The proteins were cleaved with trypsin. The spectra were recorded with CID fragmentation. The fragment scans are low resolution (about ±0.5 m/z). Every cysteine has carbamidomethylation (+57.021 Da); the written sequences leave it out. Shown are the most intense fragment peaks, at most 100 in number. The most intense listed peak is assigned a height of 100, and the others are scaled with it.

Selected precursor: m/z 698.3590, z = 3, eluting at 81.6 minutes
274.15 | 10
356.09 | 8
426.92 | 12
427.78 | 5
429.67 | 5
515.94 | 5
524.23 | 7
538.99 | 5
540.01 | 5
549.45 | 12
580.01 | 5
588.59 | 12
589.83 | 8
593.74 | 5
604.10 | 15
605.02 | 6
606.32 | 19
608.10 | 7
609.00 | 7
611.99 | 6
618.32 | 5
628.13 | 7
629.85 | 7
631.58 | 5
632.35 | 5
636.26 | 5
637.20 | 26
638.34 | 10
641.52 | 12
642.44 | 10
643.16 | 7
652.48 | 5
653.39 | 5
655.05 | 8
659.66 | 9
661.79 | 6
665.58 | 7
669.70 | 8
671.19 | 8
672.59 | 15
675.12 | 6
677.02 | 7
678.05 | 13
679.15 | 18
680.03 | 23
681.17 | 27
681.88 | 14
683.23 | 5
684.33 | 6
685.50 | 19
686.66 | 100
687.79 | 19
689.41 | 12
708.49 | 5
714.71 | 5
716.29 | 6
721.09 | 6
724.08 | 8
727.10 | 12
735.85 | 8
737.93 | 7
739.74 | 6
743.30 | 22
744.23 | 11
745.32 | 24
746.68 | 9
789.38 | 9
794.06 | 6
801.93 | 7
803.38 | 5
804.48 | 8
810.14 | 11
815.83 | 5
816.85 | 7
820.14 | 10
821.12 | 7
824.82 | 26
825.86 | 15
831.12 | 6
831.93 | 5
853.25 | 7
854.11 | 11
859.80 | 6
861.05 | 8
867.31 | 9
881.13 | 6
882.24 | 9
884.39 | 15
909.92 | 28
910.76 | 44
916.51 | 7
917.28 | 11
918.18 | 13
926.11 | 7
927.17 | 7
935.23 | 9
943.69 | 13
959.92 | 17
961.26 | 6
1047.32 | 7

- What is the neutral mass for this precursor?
  First m/z − 1.00728, then × 3: 2092.055 Da.

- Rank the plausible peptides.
  ELMAYLVNLQSNLDEVNK
Match confidence: almost certain
Alternatives: none close

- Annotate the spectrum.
  b3-18 356.09
b10^2+ 588.59
y5 604.10
y5 M+1 605.02
y11^2+ 637.20
b12-18^2+ 680.03
y12^2+ 686.66
y13^2+ 743.30
b13^2+ 745.32
y14^2+ 824.82
y16^2+ 926.11